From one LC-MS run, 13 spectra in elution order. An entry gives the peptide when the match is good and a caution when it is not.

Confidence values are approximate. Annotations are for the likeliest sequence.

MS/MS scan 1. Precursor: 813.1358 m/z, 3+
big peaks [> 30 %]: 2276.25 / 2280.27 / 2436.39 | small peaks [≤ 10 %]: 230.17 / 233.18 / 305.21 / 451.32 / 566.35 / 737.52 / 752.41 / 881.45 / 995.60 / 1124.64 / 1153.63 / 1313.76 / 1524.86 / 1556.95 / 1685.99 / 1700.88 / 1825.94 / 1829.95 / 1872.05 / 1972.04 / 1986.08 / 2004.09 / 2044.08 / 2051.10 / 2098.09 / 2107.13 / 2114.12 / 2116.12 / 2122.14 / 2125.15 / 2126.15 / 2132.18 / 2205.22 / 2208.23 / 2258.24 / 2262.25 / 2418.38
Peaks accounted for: y1 +K[TMTpro] (451.32), y2 +D (566.35), y4 +GE (752.41), y5 +E (881.45), y6 +K[TMTpro] (1313.76), y9 +EEE (1700.88), b1 +[TMTpro]-K[TMTpro] (737.52), b3 +EE (995.60), b4 +E (1124.64), b5 +K[TMTpro] (1556.95), b6 +E (1685.99), b8 +GE (1872.05), intact tag (305.21)
Best candidate: [TMTpro]-K[TMTpro]EEEK[TMTpro]EGEDK[TMTpro] (fairly confident, 90%)
Monoisotopic mass: 2436.3854 Da
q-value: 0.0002
Species: Rattus norvegicus

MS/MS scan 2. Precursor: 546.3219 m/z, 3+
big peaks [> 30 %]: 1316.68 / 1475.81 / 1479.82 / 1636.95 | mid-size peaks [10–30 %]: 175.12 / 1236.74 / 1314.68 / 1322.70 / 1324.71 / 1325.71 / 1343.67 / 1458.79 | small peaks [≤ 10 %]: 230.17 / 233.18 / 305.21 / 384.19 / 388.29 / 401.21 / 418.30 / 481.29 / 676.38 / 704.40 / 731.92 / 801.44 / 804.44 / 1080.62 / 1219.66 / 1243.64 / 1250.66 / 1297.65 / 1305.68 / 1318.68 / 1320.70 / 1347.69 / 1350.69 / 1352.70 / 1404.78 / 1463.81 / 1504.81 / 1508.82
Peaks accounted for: y1 +R (175.12), y3 +PE (401.21), y5++ +QK[TMTpro] (481.29), y7 +EE (1219.66), b1 +[TMTpro]-L (418.30), b3 +EE (676.38), b4 +Q (804.44), b5 +K[TMTpro] (1236.74), b7++ +PE (731.92), y3-NH3 (384.19), precursor (1636.95), intact tag (305.21)
Best candidate: [TMTpro]-LEEQK[TMTpro]PER (fairly confident, 90%)
Monoisotopic mass: 1635.9441 Da
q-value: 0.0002

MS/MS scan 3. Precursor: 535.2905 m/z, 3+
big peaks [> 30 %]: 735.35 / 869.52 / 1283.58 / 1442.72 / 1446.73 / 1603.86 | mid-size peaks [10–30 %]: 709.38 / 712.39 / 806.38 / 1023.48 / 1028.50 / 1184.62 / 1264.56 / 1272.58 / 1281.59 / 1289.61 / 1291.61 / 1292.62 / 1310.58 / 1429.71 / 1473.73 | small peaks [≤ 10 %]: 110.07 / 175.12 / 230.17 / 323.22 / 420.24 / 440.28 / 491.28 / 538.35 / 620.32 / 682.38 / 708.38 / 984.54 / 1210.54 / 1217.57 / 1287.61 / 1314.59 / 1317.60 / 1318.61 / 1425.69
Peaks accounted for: y4 (869.52), y5 +D (984.54), y7 +EA (1184.62), b1 +[TMTpro]-D (420.24), b3 +EA (620.32), b4 +D (735.35), precursor (1603.86)
Best candidate: [TMTpro]-DEADFRDK[TMTpro] (fairly confident, 85%); or none of these (doubtful, 15%)
Monoisotopic mass: 1602.8499 Da
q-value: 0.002

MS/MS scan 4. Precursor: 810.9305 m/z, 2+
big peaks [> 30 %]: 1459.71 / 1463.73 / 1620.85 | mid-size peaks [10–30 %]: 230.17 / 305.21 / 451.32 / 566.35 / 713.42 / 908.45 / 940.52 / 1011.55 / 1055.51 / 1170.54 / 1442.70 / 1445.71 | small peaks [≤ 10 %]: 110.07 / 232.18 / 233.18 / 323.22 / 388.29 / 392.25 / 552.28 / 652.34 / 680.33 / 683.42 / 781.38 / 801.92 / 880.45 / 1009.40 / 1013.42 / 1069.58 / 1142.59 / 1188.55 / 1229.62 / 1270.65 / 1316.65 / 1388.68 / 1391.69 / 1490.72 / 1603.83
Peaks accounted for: y1 +K[TMTpro] (451.32), y2 +D (566.35), y3 +F (713.42), y6 +QEV (1069.58), y7 +C[Carbamidomethyl] (1229.62), b1 +[TMTpro]-S (392.25), b2 +C[Carbamidomethyl] (552.28), b3 +Q (680.33), b5 +EV (908.45), b6 +F (1055.51), b7 +D (1170.54), a3 (652.34), a5 (880.45), precursor-H2O++ (801.92), precursor (1620.85), intact tag (305.21)
Best candidate: [TMTpro]-SC[Carbamidomethyl]QEVFDK[TMTpro] (confident, 99%)
Monoisotopic mass: 1619.8474 Da
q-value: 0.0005
Species: Rattus norvegicus

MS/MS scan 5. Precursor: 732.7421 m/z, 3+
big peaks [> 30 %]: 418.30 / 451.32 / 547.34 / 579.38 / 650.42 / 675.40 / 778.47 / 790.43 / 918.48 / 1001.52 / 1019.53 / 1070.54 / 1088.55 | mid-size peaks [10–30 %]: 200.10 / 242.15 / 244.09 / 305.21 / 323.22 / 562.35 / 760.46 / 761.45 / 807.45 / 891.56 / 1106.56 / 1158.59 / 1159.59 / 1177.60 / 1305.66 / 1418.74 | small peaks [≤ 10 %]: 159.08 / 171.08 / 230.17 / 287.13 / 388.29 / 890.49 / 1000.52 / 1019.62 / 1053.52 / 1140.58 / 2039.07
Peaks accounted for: y1 +K[TMTpro] (451.32), y2 +Q (579.38), y3 +A (650.42), y4 +Q (778.47), y5 +L (891.56), y6 +Q (1019.62), b1 +[TMTpro]-L (418.30), b2 +E (547.34), b3 +Q (675.40), b4 +D (790.43), b5 +Q (918.48), b6 +T (1019.53), b7 +S (1106.56), b8 +A (1177.60), b9 +Q (1305.66), b10 +L (1418.74), y2-NH3 (562.35), y4-H2O (760.46), y4-NH3 (761.45), b6-H2O (1001.52), b7-H2O (1088.55), b8-H2O (1159.59), a5 (890.49), int(SA) (159.08), int(AQ) (200.10), int(QL) (242.15), int(QD) (244.09), int(SAQ) (287.13), intact tag (305.21)
Best candidate: [TMTpro]-LEQDQTSAQLQAQK[TMTpro] (confident, 99%)
Monoisotopic mass: 2195.2043 Da
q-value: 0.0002

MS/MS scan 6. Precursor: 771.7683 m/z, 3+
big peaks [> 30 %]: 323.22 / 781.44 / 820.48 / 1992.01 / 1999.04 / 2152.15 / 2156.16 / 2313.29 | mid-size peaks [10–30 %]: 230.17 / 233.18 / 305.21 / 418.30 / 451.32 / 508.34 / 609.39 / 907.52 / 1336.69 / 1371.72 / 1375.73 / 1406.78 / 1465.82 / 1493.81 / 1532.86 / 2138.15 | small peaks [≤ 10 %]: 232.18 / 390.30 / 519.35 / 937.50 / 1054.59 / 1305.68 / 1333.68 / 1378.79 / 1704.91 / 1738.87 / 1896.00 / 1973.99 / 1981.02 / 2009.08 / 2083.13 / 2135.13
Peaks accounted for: y1 +K[TMTpro] (451.32), y3 +AS (609.39), y9 (1532.86), y12 +ESF (1896.00), b1 +[TMTpro]-L (418.30), b4 +ESF (781.44), b10 (1704.91), a1 (390.30), a2 (519.35), precursor (2313.29), intact tag (305.21)
Best candidate: [TMTpro]-LESFM[Oxidation]ETGK[TMTpro]GASK[TMTpro] (fairly confident, 90%)
Monoisotopic mass: 2312.2868 Da
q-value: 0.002
Species: Rattus norvegicus

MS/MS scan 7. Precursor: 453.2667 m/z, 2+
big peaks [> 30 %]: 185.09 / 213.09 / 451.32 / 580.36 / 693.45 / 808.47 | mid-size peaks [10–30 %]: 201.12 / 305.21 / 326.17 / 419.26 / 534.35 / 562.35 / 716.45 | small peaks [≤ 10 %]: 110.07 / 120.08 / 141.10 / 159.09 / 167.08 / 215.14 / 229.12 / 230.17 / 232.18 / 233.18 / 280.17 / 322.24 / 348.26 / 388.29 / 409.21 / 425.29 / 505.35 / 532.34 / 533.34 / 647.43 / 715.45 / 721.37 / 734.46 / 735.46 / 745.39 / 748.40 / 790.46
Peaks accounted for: no assignments
Best candidate: no peptide assigned

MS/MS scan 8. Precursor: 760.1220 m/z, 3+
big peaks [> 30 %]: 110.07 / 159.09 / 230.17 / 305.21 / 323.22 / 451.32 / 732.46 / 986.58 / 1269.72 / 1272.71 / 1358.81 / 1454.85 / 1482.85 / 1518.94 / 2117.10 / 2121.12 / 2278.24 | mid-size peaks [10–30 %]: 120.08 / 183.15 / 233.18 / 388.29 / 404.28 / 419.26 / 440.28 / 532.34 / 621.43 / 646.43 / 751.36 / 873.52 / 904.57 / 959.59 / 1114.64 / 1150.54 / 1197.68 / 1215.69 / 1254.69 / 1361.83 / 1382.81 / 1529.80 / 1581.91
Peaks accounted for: y1 +K[TMTpro] (451.32), y3 +GI (621.43), b10 (1269.72), b11 +L (1382.81), y4-NH3 (732.46), immonium F (120.08), intact tag (305.21)
Best candidate: [TMTpro]-SRPGSVVPANLFQGIK[TMTpro] (fairly confident, 90%)
Monoisotopic mass: 2277.3454 Da
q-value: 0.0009

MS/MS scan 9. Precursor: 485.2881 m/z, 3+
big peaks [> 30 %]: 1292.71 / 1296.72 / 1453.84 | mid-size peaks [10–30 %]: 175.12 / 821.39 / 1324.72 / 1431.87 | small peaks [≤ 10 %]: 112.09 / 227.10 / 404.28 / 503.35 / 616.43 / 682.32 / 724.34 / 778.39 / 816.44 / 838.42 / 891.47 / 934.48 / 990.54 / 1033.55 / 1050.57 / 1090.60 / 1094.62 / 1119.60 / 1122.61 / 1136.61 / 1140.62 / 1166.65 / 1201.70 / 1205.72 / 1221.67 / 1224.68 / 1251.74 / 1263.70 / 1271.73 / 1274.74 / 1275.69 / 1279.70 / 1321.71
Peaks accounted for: no assignments
Best candidate: no peptide assigned

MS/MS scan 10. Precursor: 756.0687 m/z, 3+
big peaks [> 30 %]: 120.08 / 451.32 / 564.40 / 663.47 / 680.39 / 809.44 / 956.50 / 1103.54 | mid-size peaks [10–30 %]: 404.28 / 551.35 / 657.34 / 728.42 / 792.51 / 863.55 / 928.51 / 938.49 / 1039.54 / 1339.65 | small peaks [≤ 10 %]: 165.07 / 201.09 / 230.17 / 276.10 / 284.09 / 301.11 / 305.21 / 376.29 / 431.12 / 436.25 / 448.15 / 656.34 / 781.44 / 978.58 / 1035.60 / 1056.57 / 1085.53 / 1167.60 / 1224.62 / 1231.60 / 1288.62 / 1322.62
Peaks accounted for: y1 +K[TMTpro] (451.32), y2 +L (564.40), y3 +V (663.47), y4 +E (792.51), y5 +A (863.55), y6 +D (978.58), y7 +G (1035.60), b1 +[TMTpro]-V (404.28), b2 +F (551.35), b3 +E (680.39), b4 +E (809.44), b5 +F (956.50), b6 +M[Oxidation] (1103.54), b7 +Q (1231.60), b8 +G (1288.62), b5-H2O (938.49), b6-CH4SO (1039.54), b6-H2O (1085.53), b7-CH4SO (1167.60), b8-CH4SO (1224.62), b9-CH4SO (1339.65), a1 (376.29), a4 (781.44), a5 (928.51), int(AE) (201.09), int(M[Oxidation]Q) (276.10), int(QGD) (301.11), int(M[Oxidation]QGD) (448.15), immonium F (120.08), intact tag (305.21)
Best candidate: [TMTpro]-VFEEFM[Oxidation]QGDAEVLK[TMTpro] (confident, 99%)
Monoisotopic mass: 2265.1848 Da
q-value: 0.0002
Species: Rattus norvegicus

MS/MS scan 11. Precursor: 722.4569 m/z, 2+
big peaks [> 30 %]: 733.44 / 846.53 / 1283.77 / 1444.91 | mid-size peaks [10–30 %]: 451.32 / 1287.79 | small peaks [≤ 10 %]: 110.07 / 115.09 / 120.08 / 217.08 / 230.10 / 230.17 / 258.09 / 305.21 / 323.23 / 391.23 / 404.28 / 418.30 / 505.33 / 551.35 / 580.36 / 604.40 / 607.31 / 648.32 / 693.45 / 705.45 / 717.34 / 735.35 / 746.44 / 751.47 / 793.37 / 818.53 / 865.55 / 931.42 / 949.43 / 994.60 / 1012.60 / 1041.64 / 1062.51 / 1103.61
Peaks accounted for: y1 +K[TMTpro] (451.32), y2 +E (580.36), y3 +L (693.45), b1 +[TMTpro]-V (404.28), b2 +F (551.35), b4 +SL (751.47), immonium F (120.08), intact tag (305.21)
Best candidate: [TMTpro]-VFSLLEK[TMTpro] (confident, 98%)
Monoisotopic mass: 1442.8994 Da
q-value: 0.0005

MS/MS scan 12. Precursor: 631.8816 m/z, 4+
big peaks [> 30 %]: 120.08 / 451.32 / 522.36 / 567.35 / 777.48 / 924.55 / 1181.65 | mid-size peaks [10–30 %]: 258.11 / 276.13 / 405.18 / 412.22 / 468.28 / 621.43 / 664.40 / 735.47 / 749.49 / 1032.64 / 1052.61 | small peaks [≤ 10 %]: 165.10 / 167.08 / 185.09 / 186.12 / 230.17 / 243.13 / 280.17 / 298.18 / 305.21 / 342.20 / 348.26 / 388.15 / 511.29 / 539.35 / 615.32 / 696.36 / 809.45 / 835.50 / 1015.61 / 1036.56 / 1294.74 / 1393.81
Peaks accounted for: no assignments
Best candidate: not identified

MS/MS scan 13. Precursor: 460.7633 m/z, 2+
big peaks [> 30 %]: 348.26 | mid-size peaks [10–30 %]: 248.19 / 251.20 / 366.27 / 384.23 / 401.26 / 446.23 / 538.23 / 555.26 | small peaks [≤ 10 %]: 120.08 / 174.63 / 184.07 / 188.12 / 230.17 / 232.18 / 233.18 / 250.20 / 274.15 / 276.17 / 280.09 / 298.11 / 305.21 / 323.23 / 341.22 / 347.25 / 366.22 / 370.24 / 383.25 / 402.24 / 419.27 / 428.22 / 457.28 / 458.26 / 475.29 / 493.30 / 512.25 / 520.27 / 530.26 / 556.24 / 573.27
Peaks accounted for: no assignments
Best candidate: no peptide assigned

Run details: The sample material stems from Rattus norvegicus. enzyme=trypsin. Instrument = Q Exactive HF.